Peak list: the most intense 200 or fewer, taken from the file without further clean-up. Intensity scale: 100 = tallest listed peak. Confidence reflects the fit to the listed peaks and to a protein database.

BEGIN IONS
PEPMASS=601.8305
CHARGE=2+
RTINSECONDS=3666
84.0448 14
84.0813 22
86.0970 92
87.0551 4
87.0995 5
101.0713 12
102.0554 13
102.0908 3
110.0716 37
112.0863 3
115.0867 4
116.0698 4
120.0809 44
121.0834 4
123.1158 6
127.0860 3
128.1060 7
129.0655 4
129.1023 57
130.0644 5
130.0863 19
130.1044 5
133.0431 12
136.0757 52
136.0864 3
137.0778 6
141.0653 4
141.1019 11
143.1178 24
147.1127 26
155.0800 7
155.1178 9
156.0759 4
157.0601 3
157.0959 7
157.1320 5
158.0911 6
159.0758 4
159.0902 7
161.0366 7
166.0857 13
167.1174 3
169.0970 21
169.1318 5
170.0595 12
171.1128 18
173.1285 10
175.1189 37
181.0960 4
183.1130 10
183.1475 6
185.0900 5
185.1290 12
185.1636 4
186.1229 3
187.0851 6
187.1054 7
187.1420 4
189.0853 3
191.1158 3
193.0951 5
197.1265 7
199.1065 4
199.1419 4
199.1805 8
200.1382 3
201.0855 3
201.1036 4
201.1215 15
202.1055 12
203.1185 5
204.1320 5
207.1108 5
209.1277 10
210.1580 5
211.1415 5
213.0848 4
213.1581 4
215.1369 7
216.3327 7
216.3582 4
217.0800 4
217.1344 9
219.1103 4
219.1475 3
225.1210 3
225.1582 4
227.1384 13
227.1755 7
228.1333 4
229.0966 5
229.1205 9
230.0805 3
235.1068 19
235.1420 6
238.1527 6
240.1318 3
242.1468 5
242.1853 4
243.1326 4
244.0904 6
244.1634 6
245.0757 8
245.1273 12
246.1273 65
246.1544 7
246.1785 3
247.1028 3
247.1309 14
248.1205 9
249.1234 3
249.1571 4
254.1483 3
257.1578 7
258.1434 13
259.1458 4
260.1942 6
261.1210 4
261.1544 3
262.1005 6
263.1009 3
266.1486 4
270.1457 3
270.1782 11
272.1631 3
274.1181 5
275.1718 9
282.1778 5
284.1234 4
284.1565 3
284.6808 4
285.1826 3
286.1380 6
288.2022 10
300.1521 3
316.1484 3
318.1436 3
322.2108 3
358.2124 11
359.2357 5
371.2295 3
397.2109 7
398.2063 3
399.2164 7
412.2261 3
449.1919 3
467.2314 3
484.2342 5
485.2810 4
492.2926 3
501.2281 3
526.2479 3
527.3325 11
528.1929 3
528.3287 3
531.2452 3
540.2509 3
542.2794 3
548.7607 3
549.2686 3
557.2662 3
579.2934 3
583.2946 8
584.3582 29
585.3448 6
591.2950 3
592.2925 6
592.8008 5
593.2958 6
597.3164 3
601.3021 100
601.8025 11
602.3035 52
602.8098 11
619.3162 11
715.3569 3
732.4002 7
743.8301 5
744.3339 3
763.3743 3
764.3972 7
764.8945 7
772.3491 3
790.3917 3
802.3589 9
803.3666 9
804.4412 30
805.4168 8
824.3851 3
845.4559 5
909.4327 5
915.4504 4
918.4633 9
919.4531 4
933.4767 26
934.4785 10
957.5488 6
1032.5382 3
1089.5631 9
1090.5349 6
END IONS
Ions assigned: none made
Peptide call: unidentified
Observed mass: 1201.646 Da

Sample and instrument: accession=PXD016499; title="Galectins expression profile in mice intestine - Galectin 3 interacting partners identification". The analysed material came from Mus musculus. Digestion: trypsin. Dissociation method: HCD.